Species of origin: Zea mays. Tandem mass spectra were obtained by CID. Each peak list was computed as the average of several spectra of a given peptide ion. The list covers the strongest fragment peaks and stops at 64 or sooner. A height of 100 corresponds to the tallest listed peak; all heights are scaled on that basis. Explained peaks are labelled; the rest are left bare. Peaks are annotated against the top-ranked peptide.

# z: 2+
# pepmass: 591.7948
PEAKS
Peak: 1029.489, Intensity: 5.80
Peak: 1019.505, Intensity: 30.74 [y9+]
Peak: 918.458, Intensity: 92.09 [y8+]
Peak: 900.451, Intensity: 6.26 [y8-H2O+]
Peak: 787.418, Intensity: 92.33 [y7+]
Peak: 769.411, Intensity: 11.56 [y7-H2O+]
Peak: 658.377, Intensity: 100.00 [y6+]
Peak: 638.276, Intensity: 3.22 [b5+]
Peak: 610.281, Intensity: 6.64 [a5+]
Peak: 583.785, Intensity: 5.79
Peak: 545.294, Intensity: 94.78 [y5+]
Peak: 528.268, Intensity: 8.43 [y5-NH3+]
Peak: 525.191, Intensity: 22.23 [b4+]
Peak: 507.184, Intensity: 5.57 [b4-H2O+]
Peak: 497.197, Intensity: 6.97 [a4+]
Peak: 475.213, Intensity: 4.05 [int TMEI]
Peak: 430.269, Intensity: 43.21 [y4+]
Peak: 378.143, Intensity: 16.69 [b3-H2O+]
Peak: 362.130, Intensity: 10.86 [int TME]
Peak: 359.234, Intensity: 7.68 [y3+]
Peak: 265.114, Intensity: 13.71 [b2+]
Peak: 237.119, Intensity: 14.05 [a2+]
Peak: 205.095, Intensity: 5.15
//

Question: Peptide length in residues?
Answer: 10 residues long.

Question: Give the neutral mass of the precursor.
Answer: 1181.575 Da, where the mass equals 2 times (m/z − 1.00728).

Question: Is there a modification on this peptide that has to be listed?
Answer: Yes, namely deamidation on N6.

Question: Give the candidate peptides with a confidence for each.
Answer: YTMEIN(deam)ALAR (very high)

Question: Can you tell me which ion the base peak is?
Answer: Peak at m/z 658.377, assigned y6+: the last 6 residues (INALAR), charge 1+.

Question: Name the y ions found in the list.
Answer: y3, y4, y5, y6, y7, y8 and y9.